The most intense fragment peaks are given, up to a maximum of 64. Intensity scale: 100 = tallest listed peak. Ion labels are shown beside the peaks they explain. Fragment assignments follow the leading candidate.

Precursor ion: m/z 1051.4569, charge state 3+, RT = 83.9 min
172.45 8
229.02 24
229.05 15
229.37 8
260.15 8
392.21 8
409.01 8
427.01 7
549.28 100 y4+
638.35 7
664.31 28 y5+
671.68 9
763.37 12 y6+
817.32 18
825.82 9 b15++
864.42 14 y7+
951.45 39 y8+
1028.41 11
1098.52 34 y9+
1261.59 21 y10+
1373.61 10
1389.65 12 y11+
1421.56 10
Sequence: SAVHYDEESGSEEETLQYFSTVDPNYR
Confidence in the match: high
Modifications: none | Molecular formula: C136H194N34O53 | Mass error: -1.3 ppm | Bonds covered: 9 of 26 | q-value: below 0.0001 | Taxon: Homo sapiens | Precursor neutral mass: 3151.349 Da

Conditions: Taxon: Homo sapiens. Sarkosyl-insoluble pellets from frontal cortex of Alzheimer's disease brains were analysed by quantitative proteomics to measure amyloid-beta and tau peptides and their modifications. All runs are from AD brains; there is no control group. The sample: material: frontal cortex; clinical group: Alzheimer's disease. The digesting enzyme was trypsin. Recorded with HCD fragmentation (instrument: Orbitrap Eclipse).